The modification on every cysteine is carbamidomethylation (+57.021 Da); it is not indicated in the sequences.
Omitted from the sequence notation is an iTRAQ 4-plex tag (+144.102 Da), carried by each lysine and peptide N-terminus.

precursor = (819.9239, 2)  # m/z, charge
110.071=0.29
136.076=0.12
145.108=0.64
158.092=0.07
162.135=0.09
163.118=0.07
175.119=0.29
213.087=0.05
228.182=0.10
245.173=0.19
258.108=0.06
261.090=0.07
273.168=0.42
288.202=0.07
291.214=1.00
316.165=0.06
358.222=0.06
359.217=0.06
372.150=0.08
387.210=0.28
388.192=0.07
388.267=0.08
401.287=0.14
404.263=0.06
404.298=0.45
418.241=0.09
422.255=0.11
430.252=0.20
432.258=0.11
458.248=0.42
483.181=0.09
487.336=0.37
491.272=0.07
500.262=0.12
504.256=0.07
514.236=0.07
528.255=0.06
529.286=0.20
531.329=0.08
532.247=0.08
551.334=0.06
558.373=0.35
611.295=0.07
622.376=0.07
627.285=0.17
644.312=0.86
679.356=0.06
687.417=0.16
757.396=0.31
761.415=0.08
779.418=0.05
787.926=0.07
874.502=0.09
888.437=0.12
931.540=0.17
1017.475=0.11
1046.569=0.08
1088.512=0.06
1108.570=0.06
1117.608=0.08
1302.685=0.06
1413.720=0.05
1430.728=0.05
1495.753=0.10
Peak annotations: 145.108 [tag ion], 245.173 [a1], 258.108 [int(AAD)], 261.090 [int(ME)], 273.168 [b1], 291.214 [y1], 359.217 [a2], 372.150 [int(NAAD)], 387.210 [b2], 404.298 [y2], 430.252 [a3], 458.248 [b3], 487.336 [y3-CH4SO], 529.286 [b4], 551.334 [y3], 558.373 [y4-CH4SO], 622.376 [y4], 627.285 [b5-NH3], 644.312 [b5], 687.417 [y5-CH4SO], 757.396 [b6], 787.926 [p-CH4SO^2], 888.437 [b7], 931.540 [y7-CH4SO], 1017.475 [b8], 1046.569 [y8-CH4SO], 1088.512 [b9], 1117.608 [y9-CH4SO], 1302.685 [y11-CH4SO]
What it could be:
  QNAADIMEAM[+15.9949]LK 99%
Modified residues: oxidation on M10
Elemental formula: C63[13C]6H119N17[15N]2O22S2
Monoisotopic mass: 1637.8360 Da
Mass error: -1.7 ppm
Explained intensity: 69%
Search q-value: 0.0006
Order not shown by the fragments: none

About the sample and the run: The sample material stems from Mus musculus. Digestion: trypsin. Source instrument: Q Exactive.